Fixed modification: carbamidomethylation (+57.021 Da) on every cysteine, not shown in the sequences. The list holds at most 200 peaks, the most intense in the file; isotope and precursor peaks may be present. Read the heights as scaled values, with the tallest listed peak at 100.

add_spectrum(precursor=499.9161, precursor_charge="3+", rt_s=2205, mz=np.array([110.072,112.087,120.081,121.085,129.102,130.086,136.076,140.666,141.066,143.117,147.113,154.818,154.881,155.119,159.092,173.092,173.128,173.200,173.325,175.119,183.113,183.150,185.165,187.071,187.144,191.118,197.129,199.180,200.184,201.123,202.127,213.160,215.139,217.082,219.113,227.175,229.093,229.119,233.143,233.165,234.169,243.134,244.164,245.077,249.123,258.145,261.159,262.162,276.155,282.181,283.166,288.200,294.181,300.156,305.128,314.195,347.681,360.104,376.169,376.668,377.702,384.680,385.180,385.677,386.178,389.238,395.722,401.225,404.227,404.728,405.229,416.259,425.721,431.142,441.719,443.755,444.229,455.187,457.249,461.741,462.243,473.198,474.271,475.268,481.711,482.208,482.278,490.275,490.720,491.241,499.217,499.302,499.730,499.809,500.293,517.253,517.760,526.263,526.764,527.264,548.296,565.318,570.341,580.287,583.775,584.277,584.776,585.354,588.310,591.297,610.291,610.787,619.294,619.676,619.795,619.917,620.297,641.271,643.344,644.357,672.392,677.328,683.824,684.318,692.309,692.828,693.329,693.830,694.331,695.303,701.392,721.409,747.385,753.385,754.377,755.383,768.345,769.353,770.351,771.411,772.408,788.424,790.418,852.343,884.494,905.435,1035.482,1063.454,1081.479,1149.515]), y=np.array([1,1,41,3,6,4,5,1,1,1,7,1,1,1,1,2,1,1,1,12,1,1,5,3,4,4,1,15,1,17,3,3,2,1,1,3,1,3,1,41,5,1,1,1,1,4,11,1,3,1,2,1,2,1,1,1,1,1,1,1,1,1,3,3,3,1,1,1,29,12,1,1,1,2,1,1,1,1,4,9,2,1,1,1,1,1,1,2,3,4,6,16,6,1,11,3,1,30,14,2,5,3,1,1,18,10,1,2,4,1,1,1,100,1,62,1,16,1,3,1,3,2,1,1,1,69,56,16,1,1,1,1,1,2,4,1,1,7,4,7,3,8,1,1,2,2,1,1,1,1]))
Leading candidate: IFADEDLEFSRR
Estimated probability: 99%
Calculated monoisotopic mass: 1496.7260 Da | Precursor mass error: +0.3 ppm | Backbone bonds with an ion: 9 of 11 | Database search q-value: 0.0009 | Protein match: Uncharacterized protein (PSYICH_LOCUS12260, A0A9P0GKL5) | Protein positions: 81-92 | Residues whose order the peaks leave open: F9-R11
What each peak is:
112.087	R-NH3 immonium
120.081	F immonium
121.085	F immonium 13C
175.119	y(1)
187.071	internal AD
191.118	internal FA-CO
201.123	internal DL-CO
202.127	internal DL-CO 13C
215.139	internal LE-CO
217.082	internal DE-CO
219.113	internal FA
229.119	internal DL
233.165	a(2)
234.169	a(2) 13C
243.134	internal LE
245.077	internal DE
261.159	b(2)
262.162	b(2) 13C
283.166	y(4)²⁺
314.195	y(2)-NH3
347.681	y(5)²⁺
360.104	internal DED
401.225	y(3)-NH3
404.227	y(6)²⁺
404.728	y(6)²⁺ 13C
405.229	y(6)²⁺ 13C2
431.142	internal ADED
461.741	y(7)²⁺
462.243	y(7)²⁺ 13C
517.253	y(8)-H2O²⁺
526.263	y(8)²⁺
526.764	y(8)²⁺ 13C
527.264	y(8)²⁺ 13C2
548.296	y(4)-NH3
565.318	y(4)
583.775	y(9)²⁺
584.277	y(9)²⁺ 13C
584.776	y(9)²⁺ 13C2
610.291	y(10)-H2O²⁺
610.787	y(10)-NH3²⁺
619.294	y(10)²⁺
619.795	y(10)²⁺ 13C
620.297	y(10)²⁺ 13C2
683.824	y(11)-H2O²⁺
684.318	y(11)-NH3²⁺
692.828	y(11)²⁺
693.329	y(11)²⁺ 13C
693.830	y(11)²⁺ 13C2
694.331	y(11)²⁺ 13C3
790.418	y(6)-NH3
1149.515	b(10)-H2O

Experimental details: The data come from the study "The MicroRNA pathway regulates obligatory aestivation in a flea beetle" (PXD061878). The specimen is from Psylliodes chrysocephalus. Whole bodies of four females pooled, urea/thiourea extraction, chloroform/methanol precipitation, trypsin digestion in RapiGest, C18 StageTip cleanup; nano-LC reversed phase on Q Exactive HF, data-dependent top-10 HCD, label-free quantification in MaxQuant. Sample details: material: whole body, adult females (pool of 4). The protease used was trypsin. The method of fragmentation was HCD.